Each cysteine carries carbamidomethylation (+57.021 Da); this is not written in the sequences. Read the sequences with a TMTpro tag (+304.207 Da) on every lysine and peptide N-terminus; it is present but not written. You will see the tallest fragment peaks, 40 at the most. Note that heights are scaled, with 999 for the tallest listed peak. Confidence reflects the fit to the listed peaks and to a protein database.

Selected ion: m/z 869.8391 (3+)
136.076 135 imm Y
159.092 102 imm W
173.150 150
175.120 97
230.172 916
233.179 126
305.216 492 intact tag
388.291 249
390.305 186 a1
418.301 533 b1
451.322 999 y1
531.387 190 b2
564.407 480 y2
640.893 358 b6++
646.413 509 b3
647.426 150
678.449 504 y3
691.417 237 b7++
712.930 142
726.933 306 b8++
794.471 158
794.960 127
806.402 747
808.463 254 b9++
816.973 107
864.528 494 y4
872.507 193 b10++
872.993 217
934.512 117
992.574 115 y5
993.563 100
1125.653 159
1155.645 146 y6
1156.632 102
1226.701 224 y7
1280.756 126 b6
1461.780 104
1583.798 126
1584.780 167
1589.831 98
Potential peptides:
#1 LLDKSDTAYQWNLK (confidence 99%)
Mods: only the fixed ones; Formula: C101[13C]21H194N22[15N]6O33; Monoisotopic mass: 2606.4890 Da; Error: +2.5 ppm; Explained intensity: 61%; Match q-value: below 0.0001; Protein: Oligodendrocyte-myelin glycoprotein (Omg, Q63912); Precursor neutral mass: 2606.495 Da; Order not fixed by the main ion series: K4-D6

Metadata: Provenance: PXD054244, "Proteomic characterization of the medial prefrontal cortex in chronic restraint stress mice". Sample organism: Mus musculus. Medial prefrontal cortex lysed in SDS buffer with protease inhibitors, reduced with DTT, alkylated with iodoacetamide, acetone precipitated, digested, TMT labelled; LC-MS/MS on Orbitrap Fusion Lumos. Cleavage enzyme: trypsin. Mass spectrometer: Orbitrap Fusion Lumos.